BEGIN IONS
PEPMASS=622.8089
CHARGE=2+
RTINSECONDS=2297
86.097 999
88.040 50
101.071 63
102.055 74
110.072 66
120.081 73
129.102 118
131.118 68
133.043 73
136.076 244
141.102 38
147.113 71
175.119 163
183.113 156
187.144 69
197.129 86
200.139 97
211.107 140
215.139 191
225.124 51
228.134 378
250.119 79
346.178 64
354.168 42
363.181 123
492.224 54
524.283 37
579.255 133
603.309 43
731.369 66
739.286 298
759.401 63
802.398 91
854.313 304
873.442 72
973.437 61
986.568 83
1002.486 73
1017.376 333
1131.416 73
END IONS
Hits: {"EIEAAQDEALR": "firm"}
Chemical formula: C51H85N15O21
Theoretical neutral mass: 1243.6044 Da
Error: -1.0 ppm
Cleavages seen: 6 of 10
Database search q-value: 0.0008
Observed mass: 1243.603 Da
Order not shown by the fragments: E1-I2, D7-L10
Fragment ions:
mz,ion
86.097,imm L/I
88.040,imm D
101.071,imm Q
102.055,a(1)
175.119,y(1)
215.139,a(2)
225.124,b(2)-H2O
354.168,b(3)-H2O
603.309,y(5)
731.369,y(6)
802.398,y(7)
873.442,y(8)
1002.486,y(9)

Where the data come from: Organism of origin: Giardia lamblia ATCC 50803. Sample details: material: trophozoite cells; medium: TYI-S-33; strain: WB-C6; genotype: parental, metronidazole sensitive. The peptides come from proteins digested with trypsin. Spectra were recorded on Q Exactive Plus using HCD fragmentation.